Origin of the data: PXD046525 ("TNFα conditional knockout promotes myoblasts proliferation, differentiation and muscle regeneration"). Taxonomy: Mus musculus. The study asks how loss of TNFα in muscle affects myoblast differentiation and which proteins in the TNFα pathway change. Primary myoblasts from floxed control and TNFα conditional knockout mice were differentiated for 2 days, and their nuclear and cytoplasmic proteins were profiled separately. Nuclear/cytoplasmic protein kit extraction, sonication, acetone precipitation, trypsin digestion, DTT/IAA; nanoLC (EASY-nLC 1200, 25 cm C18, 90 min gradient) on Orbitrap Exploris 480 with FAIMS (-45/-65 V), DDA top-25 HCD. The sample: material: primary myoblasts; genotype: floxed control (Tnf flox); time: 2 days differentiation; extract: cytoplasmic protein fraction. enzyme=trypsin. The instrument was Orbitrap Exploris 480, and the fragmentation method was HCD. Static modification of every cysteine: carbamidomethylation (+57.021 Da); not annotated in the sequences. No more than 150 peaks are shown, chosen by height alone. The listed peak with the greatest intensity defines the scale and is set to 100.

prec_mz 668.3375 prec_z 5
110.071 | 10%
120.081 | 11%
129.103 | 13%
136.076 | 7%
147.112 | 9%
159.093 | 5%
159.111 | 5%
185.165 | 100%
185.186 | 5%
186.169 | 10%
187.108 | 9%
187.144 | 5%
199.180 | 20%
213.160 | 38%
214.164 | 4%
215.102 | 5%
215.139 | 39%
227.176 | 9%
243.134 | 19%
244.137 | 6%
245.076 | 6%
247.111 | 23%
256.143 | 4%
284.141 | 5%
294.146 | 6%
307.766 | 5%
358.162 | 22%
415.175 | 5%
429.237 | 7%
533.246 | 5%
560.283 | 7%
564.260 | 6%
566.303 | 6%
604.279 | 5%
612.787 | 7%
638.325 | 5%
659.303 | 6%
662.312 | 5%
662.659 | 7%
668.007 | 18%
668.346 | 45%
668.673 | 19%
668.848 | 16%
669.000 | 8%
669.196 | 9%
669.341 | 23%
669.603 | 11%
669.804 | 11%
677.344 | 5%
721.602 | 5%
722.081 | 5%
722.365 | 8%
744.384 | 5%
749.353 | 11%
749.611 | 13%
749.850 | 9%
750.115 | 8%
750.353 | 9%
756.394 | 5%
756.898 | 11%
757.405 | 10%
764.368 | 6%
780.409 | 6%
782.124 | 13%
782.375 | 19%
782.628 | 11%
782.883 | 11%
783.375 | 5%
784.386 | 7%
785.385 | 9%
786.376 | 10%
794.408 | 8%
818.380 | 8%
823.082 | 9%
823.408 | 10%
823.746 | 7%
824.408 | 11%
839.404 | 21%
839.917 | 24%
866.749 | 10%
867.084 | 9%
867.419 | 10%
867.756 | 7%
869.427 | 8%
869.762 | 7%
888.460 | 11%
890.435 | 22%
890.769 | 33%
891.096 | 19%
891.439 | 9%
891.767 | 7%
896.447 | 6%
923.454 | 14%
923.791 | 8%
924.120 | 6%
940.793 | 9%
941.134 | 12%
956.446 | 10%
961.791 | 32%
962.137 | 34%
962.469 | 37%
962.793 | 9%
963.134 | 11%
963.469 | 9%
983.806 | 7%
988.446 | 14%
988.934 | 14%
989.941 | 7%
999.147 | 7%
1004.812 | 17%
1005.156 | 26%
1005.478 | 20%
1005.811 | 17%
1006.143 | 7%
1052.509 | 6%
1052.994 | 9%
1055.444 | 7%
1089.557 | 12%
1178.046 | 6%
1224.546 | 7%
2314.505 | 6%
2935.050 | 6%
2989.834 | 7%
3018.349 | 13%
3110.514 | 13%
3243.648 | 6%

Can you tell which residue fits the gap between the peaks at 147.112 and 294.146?
The step is 147.034; methionine (M) with oxidation has residue mass 147.035 and matches it.

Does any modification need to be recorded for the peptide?
The answer is yes: oxidation on M27.

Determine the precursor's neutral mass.
A neutral mass of 3336.651 Da follows from (m/z − 1.00728) × 5.

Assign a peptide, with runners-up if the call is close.
VILEDVAMLHIKPDQFTYTSDHFETIM[Oxidation]K
Confidence: 99%
Alternative assignments: none

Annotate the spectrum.
110.071: Imm-H, 120.081: Imm-F, 129.103: y1-H2O, 136.076: Imm-Y, 147.112: y1, 185.165: a2, 186.169: a2 isotope, 213.160: b2, 214.164: b2 isotope, 294.146: y2, 358.162: internal LED, 604.279: y10-NH3++, 612.787: y10++, 659.303: y16+++, 784.386: y6, 785.385: y19+++, 786.376: y13-CH4SO++, 818.380: y13++, 823.082: y20+++, 866.749: y21+++, 867.084: y21+++ isotope, 867.419: y21+++ 2nd isotope, 867.756: y21+++ 3rd isotope, 890.435: y22+++, 890.769: y22+++ isotope, 923.454: y23+++, 923.791: y23+++ isotope, 924.120: y23+++ 2nd isotope, 956.446: y16-CH4SO++, 961.791: y24+++, 988.446: y16++, 1004.812: y25+++, 1052.509: y17++, 1224.546: y10

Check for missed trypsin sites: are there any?
No site was missed.

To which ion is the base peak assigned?
That's a2 at m/z 185.165, in other words the first 2 residues (VI), charge 1+, minus CO.

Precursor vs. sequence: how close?
m/z (calc) = 668.3355; error = +3.0 ppm.

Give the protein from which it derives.
Bifunctional glutamate/proline--tRNA ligase (Eprs1, Q8CGC7), residues 251 to 278.